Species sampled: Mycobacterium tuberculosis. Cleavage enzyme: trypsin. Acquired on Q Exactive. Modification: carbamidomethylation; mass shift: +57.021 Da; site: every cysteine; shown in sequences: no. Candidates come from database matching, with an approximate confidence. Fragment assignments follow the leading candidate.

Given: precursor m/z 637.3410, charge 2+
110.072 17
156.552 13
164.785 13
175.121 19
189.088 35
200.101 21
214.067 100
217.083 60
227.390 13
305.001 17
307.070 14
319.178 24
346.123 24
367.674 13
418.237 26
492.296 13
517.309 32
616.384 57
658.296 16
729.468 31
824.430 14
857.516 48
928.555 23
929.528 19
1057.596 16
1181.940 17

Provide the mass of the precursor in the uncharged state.
That works out to 1272.667 Da: (m/z − 1.00728) × 2.

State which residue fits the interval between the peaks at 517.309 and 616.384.
Delta = 99.075; match: valine (V) (residue mass 99.068).

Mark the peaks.
y1 at 175.121, y3 at 319.178, y4 at 418.237, y5 at 517.309, y6 at 616.384, y7 at 729.468, y8 at 857.516, y9 at 928.555, y10 at 1057.596, b2 at 217.083, b3 at 346.123, b6 at 658.296, a2 at 189.088, internal-AQ at 200.101

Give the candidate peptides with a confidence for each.
SEEAQLVVVGSR, 0.99

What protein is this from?
Universal stress protein Rv2623 (Rv2623, P9WFD7), residues 253 to 264.

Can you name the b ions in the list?
b2, b3 and b6.

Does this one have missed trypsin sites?
Missed sites: 0.